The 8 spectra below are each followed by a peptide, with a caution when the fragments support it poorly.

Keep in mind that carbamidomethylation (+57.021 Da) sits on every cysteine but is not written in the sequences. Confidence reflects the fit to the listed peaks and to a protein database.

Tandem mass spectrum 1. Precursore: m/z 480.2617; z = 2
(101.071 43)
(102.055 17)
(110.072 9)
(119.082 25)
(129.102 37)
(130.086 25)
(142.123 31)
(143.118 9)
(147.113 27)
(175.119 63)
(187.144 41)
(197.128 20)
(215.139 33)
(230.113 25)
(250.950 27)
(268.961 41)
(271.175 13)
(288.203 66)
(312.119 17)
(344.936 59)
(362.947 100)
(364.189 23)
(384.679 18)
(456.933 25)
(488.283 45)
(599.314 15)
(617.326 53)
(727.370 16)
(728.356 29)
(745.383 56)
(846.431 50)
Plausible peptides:
1. ITQEAELR - firm, 99%
Assignments: Q immonium (101.071); E immonium (102.055); y1 (175.119); a2 (187.144); b2-H2O (197.128); b2 (215.139); internal TQ (230.113); y2-NH3 (271.175); y2 (288.203); y6-H2O²⁺ (364.189); y4 (488.283); y5-H2O (599.314); y5 (617.326); y6-H2O (727.370); y6-NH3 (728.356); y6 (745.383); y7 (846.431)

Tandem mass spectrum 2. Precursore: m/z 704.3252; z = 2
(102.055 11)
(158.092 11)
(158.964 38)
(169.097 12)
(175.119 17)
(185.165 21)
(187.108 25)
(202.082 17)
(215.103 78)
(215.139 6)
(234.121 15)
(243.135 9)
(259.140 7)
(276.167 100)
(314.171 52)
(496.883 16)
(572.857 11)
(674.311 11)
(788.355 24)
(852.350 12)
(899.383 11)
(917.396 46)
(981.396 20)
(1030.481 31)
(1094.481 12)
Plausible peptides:
1. VDVLENQ[Deamidated]AM[Oxidation]DTR - tentative, 50%
2. VDVLEN[Deamidated]QAM[Oxidation]DTR - tentative, 45%
Assignments for the first candidate: E immonium (102.055); y1-NH3 (158.092); y1 (175.119); a2 (187.108); b2 (215.103); internal LE-CO (215.139); internal LE (243.135); y2-NH3 (259.140); y2 (276.167); b3 (314.171); y6-CH4SO (674.311); y7-CH4SO (788.355); y7 (852.350); y8-CH4SO (917.396); y8 (981.396); y9-CH4SO (1030.481); y9 (1094.481)

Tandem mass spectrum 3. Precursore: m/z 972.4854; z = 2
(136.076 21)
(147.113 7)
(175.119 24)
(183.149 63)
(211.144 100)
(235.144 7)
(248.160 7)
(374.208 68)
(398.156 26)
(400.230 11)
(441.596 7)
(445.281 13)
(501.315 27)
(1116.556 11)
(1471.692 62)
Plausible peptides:
1. PLYVPEELEEEDAVGVR - good, 90%
Assignments: Y immonium (136.076); y1 (175.119); a2 (183.149); b2 (211.144); b3 (374.208); y5 (501.315); y10 (1116.556); y13 (1471.692)

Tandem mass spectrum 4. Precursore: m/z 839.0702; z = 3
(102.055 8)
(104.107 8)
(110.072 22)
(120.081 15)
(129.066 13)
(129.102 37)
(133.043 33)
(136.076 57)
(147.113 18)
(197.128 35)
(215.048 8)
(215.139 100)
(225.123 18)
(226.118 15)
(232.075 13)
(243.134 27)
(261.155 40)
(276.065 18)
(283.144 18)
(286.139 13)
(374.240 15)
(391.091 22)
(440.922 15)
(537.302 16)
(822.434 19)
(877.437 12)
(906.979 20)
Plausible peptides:
1. QDQIIGADTKRN[Deamidated]CHLM[Oxidation]ENINK - speculative, 30%
2. QDQIIGADTKRNCHLM[Oxidation]EN[Deamidated]INK - speculative, 20%
3. ELACDDPETEHVALIAVDYLNK - speculative, 10%
4. QDQ[Deamidated]IIGADTKRNCHLM[Oxidation]ENINK - speculative, 10%
5. another sequence or form - speculative, 30%
Assignments for the first candidate: E immonium (102.055); H immonium (110.072); y1-H2O (129.102); C(cam) immonium (133.043); y1 (147.113); y2 (261.155); y3 (374.240); y7 (877.437)

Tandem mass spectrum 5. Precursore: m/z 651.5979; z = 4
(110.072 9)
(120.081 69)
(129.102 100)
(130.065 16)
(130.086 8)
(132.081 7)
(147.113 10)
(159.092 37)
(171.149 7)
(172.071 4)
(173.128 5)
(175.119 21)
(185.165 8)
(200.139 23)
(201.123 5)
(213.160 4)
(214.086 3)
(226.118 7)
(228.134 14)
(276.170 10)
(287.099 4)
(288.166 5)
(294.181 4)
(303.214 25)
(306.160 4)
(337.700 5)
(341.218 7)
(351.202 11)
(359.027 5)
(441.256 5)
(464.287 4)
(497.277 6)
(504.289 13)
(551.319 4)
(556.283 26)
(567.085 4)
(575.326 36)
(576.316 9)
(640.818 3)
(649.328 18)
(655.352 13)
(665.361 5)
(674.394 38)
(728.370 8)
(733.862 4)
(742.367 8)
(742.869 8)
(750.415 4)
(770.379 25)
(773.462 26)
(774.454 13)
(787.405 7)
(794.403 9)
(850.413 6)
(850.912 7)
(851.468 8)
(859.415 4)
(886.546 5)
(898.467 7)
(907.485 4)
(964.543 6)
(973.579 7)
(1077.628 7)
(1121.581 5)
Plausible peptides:
1. MVSIPEYYEGKNILLTGATGFLGK isolated at M+2 - good, 85%
2. another sequence or form - speculative, 15%
Assignments: F immonium (120.081); y1-H2O (129.102); y1-NH3 (130.086); y1 (147.113); y4 (464.287); y8 (750.415); y9 (851.468); y10 (964.543); y11 (1077.628)

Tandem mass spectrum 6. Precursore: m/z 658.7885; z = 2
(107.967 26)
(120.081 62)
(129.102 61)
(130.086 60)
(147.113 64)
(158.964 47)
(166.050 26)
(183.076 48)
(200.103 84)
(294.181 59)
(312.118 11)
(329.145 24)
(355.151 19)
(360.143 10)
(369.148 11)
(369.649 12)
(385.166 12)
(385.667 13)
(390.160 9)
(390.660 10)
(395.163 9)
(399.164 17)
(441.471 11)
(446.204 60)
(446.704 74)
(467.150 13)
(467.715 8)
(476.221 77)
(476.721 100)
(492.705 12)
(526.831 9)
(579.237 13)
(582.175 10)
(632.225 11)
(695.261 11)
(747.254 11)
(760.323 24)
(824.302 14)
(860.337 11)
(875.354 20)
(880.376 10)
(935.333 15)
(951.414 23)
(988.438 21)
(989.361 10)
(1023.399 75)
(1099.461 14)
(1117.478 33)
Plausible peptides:
1. AQEIDQSNDFK + a sodium ion in place of a proton (+21.982 Da) (site open) - good, 90%
Assignments: F immonium (120.081); y1-H2O (129.102); y1-NH3 (130.086); y1 (147.113); b2-NH3 (183.076); b2 (200.103); y2 (294.181); b3-NH3 (312.118); b3 (329.145); internal QSND[Cation:Na] (467.150); y6 (760.323); y7 (875.354); y8 (988.438); b9 (1023.399); y9-H2O (1099.461); y9 (1117.478)

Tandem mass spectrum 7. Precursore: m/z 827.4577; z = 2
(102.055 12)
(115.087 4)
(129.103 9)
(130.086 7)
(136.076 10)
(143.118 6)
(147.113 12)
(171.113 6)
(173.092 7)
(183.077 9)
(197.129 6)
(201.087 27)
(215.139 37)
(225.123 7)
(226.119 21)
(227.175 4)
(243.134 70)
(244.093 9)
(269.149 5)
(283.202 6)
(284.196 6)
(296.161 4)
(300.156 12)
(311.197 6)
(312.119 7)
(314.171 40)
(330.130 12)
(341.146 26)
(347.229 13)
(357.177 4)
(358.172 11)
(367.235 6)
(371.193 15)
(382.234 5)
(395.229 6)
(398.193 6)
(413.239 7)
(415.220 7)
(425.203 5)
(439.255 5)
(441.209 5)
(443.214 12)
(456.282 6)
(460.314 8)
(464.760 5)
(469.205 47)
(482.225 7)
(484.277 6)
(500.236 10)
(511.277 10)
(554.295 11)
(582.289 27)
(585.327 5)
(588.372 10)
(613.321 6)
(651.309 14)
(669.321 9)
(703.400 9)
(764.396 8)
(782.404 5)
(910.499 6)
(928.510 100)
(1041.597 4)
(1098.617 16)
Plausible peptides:
1. LQ[Deamidated]AELGIPQDQISIK - firm, 99%
Assignments: E immonium (102.055); y1-H2O (129.103); y1-NH3 (130.086); internal LG-CO (143.118); y1 (147.113); internal LG (171.113); internal Q[Deamidated]A-CO (173.092); internal Q[Deamidated]A (201.087); a2 (215.139); b2-H2O (225.123); internal PQ (226.119); b2 (243.134); internal QD (244.093); internal LGI (284.196); b3-H2O (296.161); internal ELG (300.156); internal Q[Deamidated]AE-H2O (312.119); b3 (314.171); internal Q[Deamidated]AE (330.130); internal PQD (341.146); y3 (347.229); internal DQI (357.177); internal AELG (371.193); internal ELGI (413.239); a4 (415.220); b4-H2O (425.203); b4 (443.214); y4 (460.314); y8²⁺ (464.760); internal PQDQ (469.205); internal PQDQI (582.289); a6 (585.327); y5 (588.372); b6 (613.321); internal PQDQIS (669.321); y6 (703.400); y8-H2O (910.499); y8 (928.510); y9 (1041.597); y10 (1098.617)

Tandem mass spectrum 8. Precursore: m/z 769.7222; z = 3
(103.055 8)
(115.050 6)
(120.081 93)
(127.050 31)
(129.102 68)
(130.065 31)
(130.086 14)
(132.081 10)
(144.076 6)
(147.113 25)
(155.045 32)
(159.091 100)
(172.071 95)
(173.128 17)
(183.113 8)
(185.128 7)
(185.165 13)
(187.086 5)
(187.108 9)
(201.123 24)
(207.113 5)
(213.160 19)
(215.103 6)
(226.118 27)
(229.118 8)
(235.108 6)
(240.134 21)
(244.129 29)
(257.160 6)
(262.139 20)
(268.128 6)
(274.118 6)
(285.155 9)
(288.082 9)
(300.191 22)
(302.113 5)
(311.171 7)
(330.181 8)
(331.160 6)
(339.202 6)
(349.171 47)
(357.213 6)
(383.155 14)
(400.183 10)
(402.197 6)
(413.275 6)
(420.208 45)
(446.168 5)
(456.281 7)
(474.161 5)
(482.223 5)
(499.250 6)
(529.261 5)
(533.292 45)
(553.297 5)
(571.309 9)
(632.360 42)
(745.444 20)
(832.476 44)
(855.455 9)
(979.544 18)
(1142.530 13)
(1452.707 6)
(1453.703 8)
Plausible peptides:
1. GNLDVDKLN[Deamidated]GDWFSIVLASDK - good, 95%
Assignments: F immonium (120.081); y1-H2O (129.102); y1-NH3 (130.086); a2 (144.076); y1 (147.113); b2-NH3 (155.045); W immonium (159.091); b2 (172.071); internal SI-CO (173.128); internal SI-H2O (183.113); internal LA (185.128); internal IV-CO (185.165); internal DV-CO (187.108); internal SI (201.123); internal FS-CO (207.113); internal IV (213.160); internal DV (215.103); internal LD (229.118); internal FS (235.108); y2-H2O (244.129); a3 (257.160); y2 (262.139); b3-NH3 (268.128); internal DW-CO (274.118); b3 (285.155); internal N[Deamidated]GD (288.082); internal SIV (300.191); internal DW (302.113); y3-H2O (331.160); y3 (349.171); internal DKL (357.213); b4-NH3 (383.155); b4 (400.183); y4-H2O (402.197); internal SIVL (413.275); y4 (420.208); internal VDKL (456.281); internal N[Deamidated]GDW (474.161); b5-NH3 (482.223); b5 (499.250); y5 (533.292); y6 (632.360); y7 (745.444); y8 (832.476); b8 (855.455); y9 (979.544); b11 (1142.530); y13 (1452.707); y13 13C (1453.703)

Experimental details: The sample analysed here came from Rattus norvegicus. The digest was prepared with trypsin.